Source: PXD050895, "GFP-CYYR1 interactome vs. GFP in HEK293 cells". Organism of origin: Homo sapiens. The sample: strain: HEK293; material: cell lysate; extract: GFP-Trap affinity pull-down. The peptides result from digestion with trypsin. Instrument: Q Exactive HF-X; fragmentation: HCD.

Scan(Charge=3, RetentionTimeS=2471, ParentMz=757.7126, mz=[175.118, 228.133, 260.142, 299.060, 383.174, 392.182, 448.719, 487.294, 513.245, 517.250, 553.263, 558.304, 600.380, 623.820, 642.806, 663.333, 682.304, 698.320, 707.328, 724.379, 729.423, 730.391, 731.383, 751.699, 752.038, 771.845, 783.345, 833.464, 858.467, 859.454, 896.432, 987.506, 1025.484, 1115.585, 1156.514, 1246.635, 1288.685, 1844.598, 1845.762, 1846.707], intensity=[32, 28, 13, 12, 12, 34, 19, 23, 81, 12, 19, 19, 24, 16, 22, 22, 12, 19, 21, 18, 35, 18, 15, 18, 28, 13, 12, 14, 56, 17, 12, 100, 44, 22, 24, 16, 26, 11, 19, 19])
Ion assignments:
| m/z | ion |
|---|---|
| 175.118 | y1 |
| 487.294 | y4 |
| 600.380 | y5 |
| 729.423 | y6 |
| 858.467 | y7 |
| 987.506 | y8 |
| 1115.585 | y9 |
| 558.304 | y9++ |
| 1246.635 | y10 |
| 623.820 | y10++ |
| 553.263 | b4 |
| 682.304 | b5 |
| 783.345 | b6 |
| 392.182 | b6++ |
| 896.432 | b7 |
| 448.719 | b7++ |
| 1025.484 | b8 |
| 513.245 | b8++ |
| 1156.514 | b9 |
| 642.806 | b10++ |
| 707.328 | b11++ |
| 771.845 | b12++ |
| 383.174 | b6-H2O++ |
| 698.320 | b11-H2O++ |
| 751.699 | p-H2O+++ |
| 752.038 | p-NH3+++ |
| 260.142 | int MK |
Candidates, best first: {"RQMHETLEMKEEEIAQLR": "very strong"}
PTMs: none
Chemical formula: C94H159N29O32S2
Calculated mass: 2270.1147 Da
Error: +0.5 ppm
Intensity explained: 76%
Cleavages seen: 12 of 17
Source protein: Golgin subfamily A member 4 (GOLGA4, Q13439)
Taxon: Homo sapiens